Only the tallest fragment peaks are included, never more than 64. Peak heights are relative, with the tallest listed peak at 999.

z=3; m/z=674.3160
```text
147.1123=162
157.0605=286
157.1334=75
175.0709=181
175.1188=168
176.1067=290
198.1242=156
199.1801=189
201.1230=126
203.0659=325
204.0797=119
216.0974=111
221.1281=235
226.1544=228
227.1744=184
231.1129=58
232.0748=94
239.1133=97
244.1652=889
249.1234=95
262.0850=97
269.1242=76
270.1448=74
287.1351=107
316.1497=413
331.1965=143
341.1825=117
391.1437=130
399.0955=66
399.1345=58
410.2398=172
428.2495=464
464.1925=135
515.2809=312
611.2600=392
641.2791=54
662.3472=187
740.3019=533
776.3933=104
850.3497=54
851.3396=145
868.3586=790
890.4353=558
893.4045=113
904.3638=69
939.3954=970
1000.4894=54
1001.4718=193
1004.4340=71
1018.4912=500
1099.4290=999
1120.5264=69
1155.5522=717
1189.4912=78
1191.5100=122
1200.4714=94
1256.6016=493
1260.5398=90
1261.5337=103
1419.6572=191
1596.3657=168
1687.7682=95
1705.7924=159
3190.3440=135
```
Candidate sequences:
  SDIANTYTHQNNFSPSPK (0.99)
PTMs: none
Calculated monoisotopic mass: 2019.9286 Da
Error: -1.2 ppm
Matched intensity: 47%
Protein's organism: Schistosoma mansoni
Ions assigned: 147.1123 -> y1, 244.1652 -> y2, 331.1965 -> y3, 428.2495 -> y4, 515.2809 -> y5, 662.3472 -> y6, 776.3933 -> y7, 890.4353 -> y8, 1018.4912 -> y9, 1155.5522 -> y10, 1256.6016 -> y11, 1419.6572 -> y12, 1705.7924 -> y15, 203.0659 -> b2, 316.1497 -> b3, 226.1544 -> y2-H2O, 410.2398 -> y4-H2O, 1000.4894 -> y9-H2O, 1001.4718 -> y9-NH3, 1687.7682 -> y15-H2O, 175.0709 -> a2, 216.0974 -> internal NT, 239.1133 -> internal TH, 269.1242 -> internal ANT-H2O, 287.1351 -> internal ANT
Apparently also in the isolation window: FTC[+57.0215]AQEFC[+57.0215]ER [z=2] - 175.1188 -> y1, 249.1234 -> b2, 464.1925 -> y3, 611.2600 -> y4, 740.3019 -> y5, 868.3586 -> y6, 939.3954 -> y7, 1099.4290 -> y8, 1200.4714 -> y9

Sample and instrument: Sample origin: Schistosoma mansoni. Sample details: material: esophageal fragment of adult worm; time: adult, 45 days after mouse infection. Digestion protease: trypsin. Note that the instrument was Q Exactive HF.